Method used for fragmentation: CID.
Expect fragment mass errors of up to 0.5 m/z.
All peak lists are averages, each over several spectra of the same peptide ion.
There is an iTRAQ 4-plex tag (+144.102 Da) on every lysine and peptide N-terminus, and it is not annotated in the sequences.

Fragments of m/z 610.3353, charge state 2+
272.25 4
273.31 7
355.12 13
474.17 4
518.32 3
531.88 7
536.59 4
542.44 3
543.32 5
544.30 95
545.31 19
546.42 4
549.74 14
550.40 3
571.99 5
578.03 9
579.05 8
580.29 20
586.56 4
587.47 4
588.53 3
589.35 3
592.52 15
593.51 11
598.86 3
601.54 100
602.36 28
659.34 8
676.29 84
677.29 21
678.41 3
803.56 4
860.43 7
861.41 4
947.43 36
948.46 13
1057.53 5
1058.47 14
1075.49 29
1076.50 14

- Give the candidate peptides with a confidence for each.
  QSGGSDKPR
Confidence in the match: 99%

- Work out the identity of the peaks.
  272.25 is y2; 474.17 is b4; 543.32 is b5-H2O; 544.30 is y3; 545.31 is y3 13C; 601.54 is precursor-H2O++; 659.34 is y4; 676.29 is b6; 677.29 is b6 13C; 803.56 is y6; 860.43 is y7; 861.41 is y7 13C; 947.43 is y8

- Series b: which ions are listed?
  b4 and b6.

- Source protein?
  Polyprotein of EF-Ts, chloroplastic (PETs, Q9SZD6), residues 214 to 222.

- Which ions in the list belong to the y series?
  y2, y3, y4, y6, y7 and y8.

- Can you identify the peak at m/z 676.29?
  At m/z 676.29: b6, corresponding to the first 6 residues (QSGGSD), charge 1+.